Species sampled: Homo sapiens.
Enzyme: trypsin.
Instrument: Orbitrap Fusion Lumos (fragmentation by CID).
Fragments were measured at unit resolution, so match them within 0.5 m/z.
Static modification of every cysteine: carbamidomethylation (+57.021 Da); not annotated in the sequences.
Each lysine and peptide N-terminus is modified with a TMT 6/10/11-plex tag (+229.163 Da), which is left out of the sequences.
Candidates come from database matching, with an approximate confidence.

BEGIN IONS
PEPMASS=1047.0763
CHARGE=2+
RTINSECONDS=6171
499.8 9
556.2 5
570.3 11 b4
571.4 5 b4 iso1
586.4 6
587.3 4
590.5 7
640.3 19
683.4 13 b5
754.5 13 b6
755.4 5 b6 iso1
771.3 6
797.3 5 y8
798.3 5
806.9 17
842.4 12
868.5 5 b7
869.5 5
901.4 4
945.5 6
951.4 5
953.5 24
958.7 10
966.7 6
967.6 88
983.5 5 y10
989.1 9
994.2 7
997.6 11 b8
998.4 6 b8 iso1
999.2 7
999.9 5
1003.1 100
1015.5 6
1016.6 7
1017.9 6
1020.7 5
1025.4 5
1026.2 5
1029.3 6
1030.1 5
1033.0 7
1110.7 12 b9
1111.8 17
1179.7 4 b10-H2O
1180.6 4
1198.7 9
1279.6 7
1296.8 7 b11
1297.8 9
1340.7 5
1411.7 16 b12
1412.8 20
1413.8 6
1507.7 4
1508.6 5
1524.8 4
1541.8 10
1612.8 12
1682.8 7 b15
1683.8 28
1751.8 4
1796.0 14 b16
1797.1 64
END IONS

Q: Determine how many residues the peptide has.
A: Its length is 19 residues.

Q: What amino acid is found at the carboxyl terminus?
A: Residue: alanine (A).

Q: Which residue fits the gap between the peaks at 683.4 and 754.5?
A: For a gap of 71.1, the match is alanine (A), with residue mass 71.0.

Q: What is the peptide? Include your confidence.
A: {"IGGILANELSVDEAALHAA": "99%"}

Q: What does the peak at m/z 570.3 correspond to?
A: The peak at m/z 570.3 is the ion b4, which here means the first 4 residues (IGGI), charge 1+.

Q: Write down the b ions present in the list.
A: b4, b5, b6, b7, b8, b9, b11, b12, b15 and b16.

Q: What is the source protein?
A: Ras GTPase-activating-like protein IQGAP1 (IQGAP1, P46940), residues 202 to 220; number of other genes with the same peptide: 1.

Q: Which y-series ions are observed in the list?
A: y8 and y10.